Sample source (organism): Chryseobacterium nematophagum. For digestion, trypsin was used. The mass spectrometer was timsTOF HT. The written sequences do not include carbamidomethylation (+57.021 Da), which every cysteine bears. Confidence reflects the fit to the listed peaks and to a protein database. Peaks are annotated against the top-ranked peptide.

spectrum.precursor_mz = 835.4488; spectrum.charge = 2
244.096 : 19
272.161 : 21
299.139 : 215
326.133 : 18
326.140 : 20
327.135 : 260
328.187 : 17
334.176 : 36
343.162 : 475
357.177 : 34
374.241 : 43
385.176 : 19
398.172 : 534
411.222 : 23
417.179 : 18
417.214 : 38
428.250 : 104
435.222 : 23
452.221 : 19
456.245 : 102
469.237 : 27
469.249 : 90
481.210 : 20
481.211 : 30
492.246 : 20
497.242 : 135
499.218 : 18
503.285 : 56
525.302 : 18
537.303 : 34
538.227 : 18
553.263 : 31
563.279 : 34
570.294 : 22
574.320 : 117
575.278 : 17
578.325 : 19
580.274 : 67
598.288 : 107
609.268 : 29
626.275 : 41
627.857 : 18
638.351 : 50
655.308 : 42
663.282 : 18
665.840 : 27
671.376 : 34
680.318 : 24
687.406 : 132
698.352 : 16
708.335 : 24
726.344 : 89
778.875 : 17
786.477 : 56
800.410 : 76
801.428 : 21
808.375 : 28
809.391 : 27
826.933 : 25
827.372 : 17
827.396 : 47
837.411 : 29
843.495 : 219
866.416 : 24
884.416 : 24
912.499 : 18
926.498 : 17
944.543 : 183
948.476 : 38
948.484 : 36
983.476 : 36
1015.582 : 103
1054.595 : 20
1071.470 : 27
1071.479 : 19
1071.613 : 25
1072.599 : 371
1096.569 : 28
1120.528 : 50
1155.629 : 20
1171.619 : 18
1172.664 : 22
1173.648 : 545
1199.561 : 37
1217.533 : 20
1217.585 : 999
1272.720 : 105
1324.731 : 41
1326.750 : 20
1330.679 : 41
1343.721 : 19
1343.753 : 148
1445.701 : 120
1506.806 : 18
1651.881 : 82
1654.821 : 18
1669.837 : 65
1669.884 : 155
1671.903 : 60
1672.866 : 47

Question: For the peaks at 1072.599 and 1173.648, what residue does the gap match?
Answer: Here the gap is 101.049, a match for threonine (T) with its residue mass of 101.048.

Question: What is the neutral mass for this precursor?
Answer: With 1.00728 as the proton mass, (m/z − 1.00728) × 2 = 1668.883 Da.

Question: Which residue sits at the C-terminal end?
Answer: Lysine, i.e. K.

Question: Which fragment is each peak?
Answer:
y3 +LNK	374.24
y4 +Q[Deamidated]	503.29
y5 +A	574.32
y6 +L	687.41
y7 +V	786.48
y8 +G	843.50
y9 +T	944.54
y10 +A	1015.58
y11 +G	1072.60
y12 +T	1173.65
y13 +V	1272.72
y14 +A	1343.75
y15 +Y	1506.81
b2 +YY	327.14
b3 +A	398.17
b4 +V	497.24
b5 +T	598.29
b6 +G	655.31
b7 +A	726.34
b8 +T	827.40
b9 +G	884.42
b10 +V	983.48
b11 +L	1096.57
y11-H2O	1054.60
y12-H2O	1155.63
y12-H2O++	578.33
y13-H2O++	627.86
b5-H2O	580.27
b7-H2O	708.34
b8-H2O	809.39
b9-H2O	866.42
a2	299.14
a4	469.25
a5	570.29
a7	698.35
p-NH3++	826.93
p	1669.88
internal-AVT	272.16
internal-YAV	334.18
internal-Q[Deamidated]LN	357.18
internal-YAVT	435.22

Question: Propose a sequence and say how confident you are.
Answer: YYAVTGATGVLAQ[Deamidated]LNK - 0.95

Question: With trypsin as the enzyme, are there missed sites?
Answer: Missed sites: 0.

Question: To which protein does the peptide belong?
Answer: LVIVD repeat-containing protein (D1632_05215, A0A3M7LEA9), residues 204 to 219; it is shared, with other genes numbering 1.

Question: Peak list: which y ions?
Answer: y3, y4, y5, y6, y7, y8, y9, y10, y11, y12, y13, y14 and y15.

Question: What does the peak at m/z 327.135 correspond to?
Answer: That's b2 at m/z 327.135, in other words the first 2 residues (YY), charge 1+.